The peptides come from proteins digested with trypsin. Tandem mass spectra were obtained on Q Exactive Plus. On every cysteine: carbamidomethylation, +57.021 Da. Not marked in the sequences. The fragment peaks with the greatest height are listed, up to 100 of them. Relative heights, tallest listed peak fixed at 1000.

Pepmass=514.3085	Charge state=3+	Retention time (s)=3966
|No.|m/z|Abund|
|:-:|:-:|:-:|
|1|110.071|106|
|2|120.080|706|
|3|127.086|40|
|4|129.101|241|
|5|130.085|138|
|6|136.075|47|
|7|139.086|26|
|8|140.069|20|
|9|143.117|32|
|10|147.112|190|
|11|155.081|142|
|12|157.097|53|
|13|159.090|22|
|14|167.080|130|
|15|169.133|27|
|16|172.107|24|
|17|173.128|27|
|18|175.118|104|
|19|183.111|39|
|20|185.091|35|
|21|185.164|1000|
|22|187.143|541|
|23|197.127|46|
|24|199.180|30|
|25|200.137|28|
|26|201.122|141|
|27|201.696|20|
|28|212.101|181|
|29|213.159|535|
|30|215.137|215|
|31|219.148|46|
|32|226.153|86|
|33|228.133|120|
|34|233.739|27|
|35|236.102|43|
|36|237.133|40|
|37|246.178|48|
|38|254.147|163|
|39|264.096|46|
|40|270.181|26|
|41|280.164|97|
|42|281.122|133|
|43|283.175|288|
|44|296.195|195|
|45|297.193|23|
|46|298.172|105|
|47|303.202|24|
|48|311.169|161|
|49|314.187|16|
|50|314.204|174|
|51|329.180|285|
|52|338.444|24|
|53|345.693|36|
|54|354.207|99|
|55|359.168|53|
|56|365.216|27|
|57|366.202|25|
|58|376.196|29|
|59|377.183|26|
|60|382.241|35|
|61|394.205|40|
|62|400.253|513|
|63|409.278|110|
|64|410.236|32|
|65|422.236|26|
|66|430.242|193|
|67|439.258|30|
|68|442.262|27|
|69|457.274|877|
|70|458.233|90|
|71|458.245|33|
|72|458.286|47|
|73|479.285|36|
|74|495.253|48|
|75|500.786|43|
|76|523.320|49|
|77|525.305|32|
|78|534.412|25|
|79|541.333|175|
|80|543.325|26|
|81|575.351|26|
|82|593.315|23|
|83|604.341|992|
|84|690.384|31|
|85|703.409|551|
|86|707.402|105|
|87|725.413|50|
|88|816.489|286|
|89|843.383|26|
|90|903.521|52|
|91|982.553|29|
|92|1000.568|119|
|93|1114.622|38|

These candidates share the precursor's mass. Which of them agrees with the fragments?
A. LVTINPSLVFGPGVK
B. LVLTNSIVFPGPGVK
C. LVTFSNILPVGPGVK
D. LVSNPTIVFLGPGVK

It's A: LVTINPSLVFGPGVK.

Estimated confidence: almost certain, 99%
Ions assigned:
147.112	y1
246.178	y2
303.202	y3
400.253	y4
457.274	y5
604.341	y6
703.409	y7
816.489	y8
903.521	y9
1000.568	y10
500.786	y10^2+
1114.622	y11
213.159	b2
314.204	b3
541.333	b5
725.413	b7
129.101	y1-H2O
130.085	y1-NH3
382.241	y4-H2O
982.553	y10-H2O
296.195	b3-H2O
409.278	b4-H2O
523.320	b5-H2O
707.402	b7-H2O
185.164	a2
127.086	int(GP-CO)
155.081	int(GP)
157.097	int(GV)
167.080	int(PS-H2O)
173.128	int(VT-CO)
183.111	int(VT-H2O)
185.091	int(PS)
187.143	int(TI-CO)
197.127	int(TI-H2O)
200.137	int(IN-CO)
201.122	int(VT)
212.101	int(NP)
215.137	int(TI)
228.133	int(IN)
254.147	int(PGV)
280.164	int(PSL-H2O)
298.172	int(PSL)
311.169	int(GPGV)
329.180	int(TIN)
359.168	int(FGPG)
120.080	F immonium